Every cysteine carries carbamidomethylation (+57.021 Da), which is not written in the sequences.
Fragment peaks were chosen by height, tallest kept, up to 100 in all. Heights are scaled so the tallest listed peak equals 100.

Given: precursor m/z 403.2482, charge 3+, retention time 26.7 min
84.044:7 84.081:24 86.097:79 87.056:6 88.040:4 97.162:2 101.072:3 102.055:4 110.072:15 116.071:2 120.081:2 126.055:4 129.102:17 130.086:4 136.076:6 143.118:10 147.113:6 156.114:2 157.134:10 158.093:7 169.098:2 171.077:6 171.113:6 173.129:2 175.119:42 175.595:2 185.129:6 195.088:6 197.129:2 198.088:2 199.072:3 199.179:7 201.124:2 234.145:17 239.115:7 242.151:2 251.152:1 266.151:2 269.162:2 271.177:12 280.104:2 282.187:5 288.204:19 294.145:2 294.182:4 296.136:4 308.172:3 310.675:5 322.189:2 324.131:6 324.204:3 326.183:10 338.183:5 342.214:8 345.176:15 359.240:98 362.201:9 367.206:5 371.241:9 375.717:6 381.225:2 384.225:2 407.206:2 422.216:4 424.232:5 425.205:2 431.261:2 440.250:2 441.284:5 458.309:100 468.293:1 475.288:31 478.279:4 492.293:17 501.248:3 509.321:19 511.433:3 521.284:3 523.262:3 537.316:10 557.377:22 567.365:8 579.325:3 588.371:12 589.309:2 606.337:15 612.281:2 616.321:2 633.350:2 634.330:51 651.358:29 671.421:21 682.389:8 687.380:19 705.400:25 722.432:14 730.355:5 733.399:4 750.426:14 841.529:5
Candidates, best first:
#1 KTHGINVVAIR: 0.99
PTMs: none; Formula: C53H94N18O14; Precursor mass error: +2.5 ppm; Share of listed intensity explained: 67%; Backbone bonds with an ion: 8 of 10; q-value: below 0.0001
Fragment assignments:
84.081  immonium K-NH3
86.097  immonium L/I
87.056  immonium N
110.072  immonium H
143.118  internal-GI-CO
157.134  internal-AI-CO
158.093  y1-NH3
171.113  internal-GI
175.119  y1
175.595  b3-NH3++
185.129  internal-AI
195.088  internal-HG
239.115  internal-TH
269.162  b5++
271.177  y2-NH3
288.204  y2
296.136  internal-THG
308.172  internal-HGI
326.183  b6++
342.214  y3-NH3
359.240  y3
367.206  b3
375.717  b7++
384.225  internal-GINV
407.206  b4-NH3
422.216  internal-HGIN
424.232  b4
441.284  y4-NH3
458.309  y4
509.321  a5
537.316  b5
557.377  y5
633.350  b6-H2O
634.330  b6-NH3
651.358  b6
671.421  y6
722.432  a7
733.399  b7-NH3
750.426  b7
841.529  y8

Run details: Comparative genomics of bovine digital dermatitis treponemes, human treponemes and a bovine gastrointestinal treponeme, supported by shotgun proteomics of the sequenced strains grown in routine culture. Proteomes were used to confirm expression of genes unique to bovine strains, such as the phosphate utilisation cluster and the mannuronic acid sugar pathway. Conditions of this sample: organism: Treponema phagedenis; material: cell pellet. Digestion protease: trypsin. For these measurements the instrument was Q Exactive.